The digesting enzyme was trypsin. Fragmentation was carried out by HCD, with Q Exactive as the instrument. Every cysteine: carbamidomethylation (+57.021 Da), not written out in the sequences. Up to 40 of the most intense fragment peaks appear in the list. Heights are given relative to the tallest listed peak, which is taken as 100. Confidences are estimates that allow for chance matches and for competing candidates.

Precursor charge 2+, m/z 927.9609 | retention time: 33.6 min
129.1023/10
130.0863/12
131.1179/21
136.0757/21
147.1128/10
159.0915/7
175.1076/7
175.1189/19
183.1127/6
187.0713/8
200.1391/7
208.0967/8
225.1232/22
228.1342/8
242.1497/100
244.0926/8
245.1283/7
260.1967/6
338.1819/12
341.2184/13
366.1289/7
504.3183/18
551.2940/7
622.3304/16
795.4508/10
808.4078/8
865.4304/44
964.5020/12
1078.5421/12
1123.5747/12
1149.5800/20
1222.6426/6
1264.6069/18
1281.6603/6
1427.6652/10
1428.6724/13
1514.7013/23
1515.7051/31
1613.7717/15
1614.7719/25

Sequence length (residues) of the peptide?
The peptide has 16 residues.

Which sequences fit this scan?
{"IQVSYDANVGWANVYR": "99%"}

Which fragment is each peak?
136.08 Y immonium, 159.09 W immonium, 175.12 y1, 187.07 DA internal, 200.14 QV-28 internal, 225.12 b2-17, 228.13 QV internal, 242.15 b2, 338.18 y2, 341.22 b3, 366.13 SYD internal, 551.29 y4, 622.33 y5, 808.41 y6, 865.43 y7, 964.50 y8, 1078.54 y9, 1149.58 y10, 1264.61 y11, 1427.67 y12, 1428.67 y12 13C, 1514.70 y13, 1515.71 y13 13C, 1613.77 y14, 1614.77 y14 13C

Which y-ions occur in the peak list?
y1, y2, y4, y5, y6, y7, y8, y9, y10, y11, y12, y13 and y14.

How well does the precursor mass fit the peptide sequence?
Referenced to the computed m/z of 927.9603, the error is +0.6 ppm.

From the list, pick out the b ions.
b2 and b3.

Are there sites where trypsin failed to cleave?
No.